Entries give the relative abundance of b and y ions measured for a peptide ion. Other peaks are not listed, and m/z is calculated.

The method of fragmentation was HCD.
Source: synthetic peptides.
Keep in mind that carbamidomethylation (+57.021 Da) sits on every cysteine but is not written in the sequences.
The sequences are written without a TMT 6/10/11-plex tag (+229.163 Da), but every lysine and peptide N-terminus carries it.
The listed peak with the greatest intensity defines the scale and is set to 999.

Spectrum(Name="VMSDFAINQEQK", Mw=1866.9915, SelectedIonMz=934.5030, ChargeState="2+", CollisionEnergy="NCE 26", mz=np.array([329.239, 376.276, 460.279, 504.334, 547.311, 633.377, 662.338, 761.435, 809.406, 875.478, 880.444, 988.562, 993.528, 1059.600, 1107.571, 1206.668, 1235.629, 1364.672, 1492.730, 1539.767]), rel=np.array([629, 789, 380, 579, 150, 160, 999, 210, 270, 679, 549, 310, 500, 280, 120, 759, 120, 260, 260, 470]), assignment=["b1", "y1", "b2", "y2", "b3", "y3", "b4", "y4", "b5", "y5", "b6", "y6", "b7", "y7", "b8", "y8", "b9", "b10", "b11", "y11"])

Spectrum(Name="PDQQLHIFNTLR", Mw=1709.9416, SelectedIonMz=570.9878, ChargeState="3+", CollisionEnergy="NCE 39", mz=np.array([175.119, 252.150, 288.203, 389.251, 442.250, 450.756, 474.759, 503.294, 507.298, 531.301, 570.308, 571.327, 604.835, 635.357, 650.362, 661.856, 698.367, 712.380, 763.446, 768.922, 811.451, 900.505, 948.510, 1013.589, 1141.648]), rel=np.array([400, 25, 50, 50, 562, 187, 425, 175, 12, 100, 512, 425, 50, 12, 999, 62, 949, 12, 787, 12, 674, 412, 37, 62, 12]), assignment=["y1", "y4^2", "y2", "y3", "b2", "y7^2", "b6^2", "y4", "y8^2", "b7^2", "b3", "y9^2", "b8^2", "y10^2", "y5", "b9^2", "b4", "b10^2", "y6", "b11^2", "b5", "y7", "b6", "y8", "y9"])

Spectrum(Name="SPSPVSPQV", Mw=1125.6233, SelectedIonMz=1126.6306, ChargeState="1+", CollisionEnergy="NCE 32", mz=np.array([246.145, 317.202, 343.198, 414.255, 430.230, 501.287, 598.340, 626.351, 697.408, 713.383, 784.440, 810.436, 881.493, 1009.552]), rel=np.array([40, 440, 460, 20, 210, 559, 20, 270, 689, 30, 999, 270, 10, 130]), assignment=["y2", "b1", "y3", "b2", "y4", "b3", "b4", "y6", "b5", "y7", "b6", "y8", "b7", "b8"])